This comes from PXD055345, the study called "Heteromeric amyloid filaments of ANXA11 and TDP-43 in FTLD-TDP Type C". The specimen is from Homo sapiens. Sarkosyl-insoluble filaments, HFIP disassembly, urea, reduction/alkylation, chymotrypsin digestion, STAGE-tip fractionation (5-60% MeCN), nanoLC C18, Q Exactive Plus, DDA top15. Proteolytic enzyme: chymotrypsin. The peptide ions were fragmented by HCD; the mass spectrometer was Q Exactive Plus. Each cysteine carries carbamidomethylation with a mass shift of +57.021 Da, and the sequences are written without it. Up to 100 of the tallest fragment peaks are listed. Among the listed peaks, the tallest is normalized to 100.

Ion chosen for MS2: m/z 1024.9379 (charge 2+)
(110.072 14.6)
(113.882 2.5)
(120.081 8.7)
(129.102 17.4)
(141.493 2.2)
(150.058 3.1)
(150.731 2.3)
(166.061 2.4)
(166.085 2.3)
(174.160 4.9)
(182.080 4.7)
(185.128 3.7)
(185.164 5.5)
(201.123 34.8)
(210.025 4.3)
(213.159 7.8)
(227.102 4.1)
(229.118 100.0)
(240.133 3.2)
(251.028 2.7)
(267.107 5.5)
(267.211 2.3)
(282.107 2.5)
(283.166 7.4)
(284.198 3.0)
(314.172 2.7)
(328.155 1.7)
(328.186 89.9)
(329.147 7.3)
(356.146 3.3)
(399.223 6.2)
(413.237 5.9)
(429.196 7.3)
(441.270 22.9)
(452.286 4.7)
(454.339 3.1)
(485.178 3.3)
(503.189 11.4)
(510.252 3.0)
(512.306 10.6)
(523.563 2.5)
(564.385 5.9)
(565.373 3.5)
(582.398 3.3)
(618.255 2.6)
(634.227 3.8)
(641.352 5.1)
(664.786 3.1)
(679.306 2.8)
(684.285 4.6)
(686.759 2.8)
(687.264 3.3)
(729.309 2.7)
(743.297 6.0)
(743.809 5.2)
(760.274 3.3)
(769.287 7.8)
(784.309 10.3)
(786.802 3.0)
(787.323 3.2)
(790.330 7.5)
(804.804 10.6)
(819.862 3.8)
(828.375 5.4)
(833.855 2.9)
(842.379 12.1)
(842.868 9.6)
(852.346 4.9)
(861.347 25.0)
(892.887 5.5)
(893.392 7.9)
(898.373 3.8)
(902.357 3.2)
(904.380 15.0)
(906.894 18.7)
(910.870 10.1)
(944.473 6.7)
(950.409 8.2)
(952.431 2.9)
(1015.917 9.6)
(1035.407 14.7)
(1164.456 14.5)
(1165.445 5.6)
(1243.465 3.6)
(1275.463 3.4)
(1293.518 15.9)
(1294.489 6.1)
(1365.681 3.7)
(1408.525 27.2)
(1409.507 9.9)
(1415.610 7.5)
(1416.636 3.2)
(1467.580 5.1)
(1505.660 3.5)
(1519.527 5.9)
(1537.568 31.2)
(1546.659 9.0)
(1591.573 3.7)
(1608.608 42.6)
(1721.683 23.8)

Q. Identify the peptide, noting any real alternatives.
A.
- DLVLAEDEEMNRMHESM: 99%

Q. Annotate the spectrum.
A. y1 at 150.06 | y4 at 503.19 | y5 at 634.23 | y6 at 790.33 | y7 at 904.38 | y8 at 1035.41 | y9 at 1164.46 | y11 at 1408.53 | y12 at 1537.57 | y12 2+ at 769.29 | y13 at 1608.61 | y13 2+ at 804.80 | y14 at 1721.68 | y14 2+ at 861.35 | b2 at 229.12 | b3 at 328.19 | b4 at 441.27 | b5 at 512.31 | b6 at 641.35 | b14 2+ at 842.38 | b15 2+ at 906.89 | b16 2+ at 950.41 | y4-H2O at 485.18 | y12-H2O 2+ at 760.27 | y13-NH3 at 1591.57 | y14-H2O 2+ at 852.35 | b14-NH3 2+ at 833.86 | b15-NH3 2+ at 898.37 | a2 at 201.12 | internal LA at 185.13 | internal LV-CO at 185.16 | internal LV at 213.16 | internal HE at 267.11 | internal VLA at 284.20 | internal LAE at 314.17 | internal VLAE at 413.24 | internal LAED at 429.20 | imm H at 110.07

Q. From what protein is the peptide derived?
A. Guanine nucleotide-binding protein G(i) subunit alpha-3 (GNAI3, P08754), residues 231 to 247; the same sequence is also encoded elsewhere (other genes: 2).

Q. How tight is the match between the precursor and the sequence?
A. m/z calculated: 1024.9397. Resulting error: -1.8 ppm.